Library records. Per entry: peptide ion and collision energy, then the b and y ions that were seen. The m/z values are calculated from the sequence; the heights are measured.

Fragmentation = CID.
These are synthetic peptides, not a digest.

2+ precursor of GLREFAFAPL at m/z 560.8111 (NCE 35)
603.32;100.0 = b5
518.30;69.0 = y5
456.26;68.0 = b4
665.37;51.0 = y6
821.43;38.0 = b7
674.36;37.0 = b6
892.47;30.0 = b8
447.26;17.0 = y4
532.30;17.0 = y9++
229.15;16.0 = y2
300.19;13.0 = y3
475.76;13.0 = y8++
495.26;9.0 = b9++
950.51;7.0 = y8
171.11;4.0 = b2
411.22;3.0 = b7++
446.74;3.0 = b8++
794.41;3.0 = y7

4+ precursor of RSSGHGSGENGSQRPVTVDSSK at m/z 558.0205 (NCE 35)
636.97;100.0 = b19+++
630.83;91.9 = y12++
852.91;74.2 = y17++
687.85;58.1 = y13++
780.88;46.8 = y15++
321.18;45.2 = y3
525.25;33.9 = b5
263.13;29.0 = b5++
388.19;25.8 = b4
428.19;24.2 = b9++
824.40;24.2 = y16++
485.21;19.4 = b10++
291.64;17.7 = b6++
513.72;17.7 = b11++
752.37;16.1 = y14++
335.16;14.5 = b7++
466.55;14.5 = b14+++
665.98;14.5 = b20+++
735.39;14.5 = y7
832.44;14.5 = y8
565.60;11.3 = b17+++
694.99;11.3 = b21+++
699.32;11.3 = b14++
531.92;9.7 = b16+++
535.27;9.7 = y5
726.33;9.7 = b8
363.67;8.1 = b8++
602.32;8.1 = y11++
797.38;8.1 = b16++
414.51;6.5 = b13+++
494.77;6.5 = y9++
501.92;6.5 = y14+++
520.93;6.5 = y15+++
621.27;6.5 = b13++
669.31;6.5 = b7
847.90;6.5 = b17++
234.14;4.8 = y2
436.20;4.8 = y4
498.90;4.8 = b15+++
598.63;4.8 = b18+++
614.63;4.8 = y18+++
691.66;4.8 = y21+++
331.17;3.2 = b3
416.72;3.2 = y8++
420.89;3.2 = y12+++
582.27;3.2 = b6
633.64;3.2 = y19+++
855.37;3.2 = b9
954.95;3.2 = b19++
268.14;1.6 = y5++
401.88;1.6 = y11+++
897.44;1.6 = b18++

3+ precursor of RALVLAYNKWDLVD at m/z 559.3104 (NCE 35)
515.31;100.0 = b9++
722.41;47.0 = b12++
771.94;22.0 = b13++
665.87;9.0 = b11++
608.35;4.0 = b10++
724.89;3.0 = y12++
233.11;2.0 = y2
526.76;2.0 = y8++
624.42;2.0 = b6
647.30;2.0 = y5
775.40;2.0 = y6
394.24;1.0 = b7++
451.27;1.0 = b8++
461.22;1.0 = y4
889.44;1.0 = y7
901.53;1.0 = b8

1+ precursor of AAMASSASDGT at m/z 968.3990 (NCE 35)
792.32;100.0 = b9
849.34;64.0 = b10
590.26;43.0 = b7
677.29;35.0 = b8
826.32;32.0 = y9
519.22;30.0 = b6
624.25;20.0 = y7
537.22;19.0 = y6
695.28;11.0 = y8
432.19;7.0 = b5
897.36;5.0 = y10
379.15;3.0 = y4
345.16;2.0 = b4

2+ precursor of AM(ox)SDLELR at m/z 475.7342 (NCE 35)
732.39;100.0 = y6
219.08;18.0 = b2
288.20;15.0 = y2
645.36;14.0 = y5
440.22;13.0 = y7++
417.25;11.0 = y3
530.33;8.0 = y4
663.27;7.0 = b6
306.11;5.0 = b3
421.14;4.0 = b4
534.22;4.0 = b5
175.12;3.0 = y1
776.35;3.0 = b7

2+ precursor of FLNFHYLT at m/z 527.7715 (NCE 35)
454.24;100.0 = y7++
794.38;77.0 = y6
935.48;67.0 = b7
468.24;46.0 = b7++
233.15;35.0 = y2
261.16;21.0 = b2
822.39;17.0 = b6
680.34;11.0 = y5
397.70;8.0 = y6++
659.33;8.0 = b5
375.20;6.0 = b3
411.70;5.0 = b6++
907.47;5.0 = y7
396.21;3.0 = y3
533.27;2.0 = y4

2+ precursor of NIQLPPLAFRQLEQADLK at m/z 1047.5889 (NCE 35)
1625.90;100.0 = y14
813.45;96.0 = y14++
1834.98;45.0 = b16
917.99;27.0 = b16++
870.00;26.0 = y15++
934.03;25.0 = y16++
356.19;21.0 = b3
974.54;21.0 = b17++
1520.86;21.0 = b13
469.28;17.0 = b4
994.57;14.0 = b9
1391.82;13.0 = b12
1528.85;12.0 = y13
1247.67;11.0 = y10
1318.71;11.0 = y11
574.32;9.0 = y5
1719.95;9.0 = b15
990.57;8.0 = y17++
1648.92;8.0 = b14
696.41;7.0 = b12++
847.50;7.0 = b8
1100.61;7.0 = y9
1738.98;7.0 = y15
446.26;6.0 = y4
375.22;5.0 = y3
703.36;5.0 = y6
816.45;5.0 = y7
860.48;5.0 = b15++
944.50;5.0 = y8
1150.67;5.0 = b10
776.47;4.0 = b7
566.33;3.0 = b5
824.96;3.0 = b14++
1278.73;3.0 = b11
639.87;2.0 = b11++
1431.80;2.0 = y12
1948.07;2.0 = b17
575.84;1.0 = b10++
716.40;1.0 = y12++
1867.04;1.0 = y16

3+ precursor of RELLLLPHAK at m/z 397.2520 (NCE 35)
452.26;100.0 = y4
625.40;71.0 = b5
512.32;30.0 = b4
452.80;23.0 = y8++
565.35;20.0 = y5
226.63;19.0 = y4++
369.75;12.0 = b6++
283.18;10.0 = y5++
486.80;8.0 = b8++
339.72;7.0 = y6++
678.43;7.0 = y6
738.49;7.0 = b6
313.21;6.0 = b5++
355.21;5.0 = y3
286.15;3.0 = b2
522.32;3.0 = b9++
218.15;2.0 = y2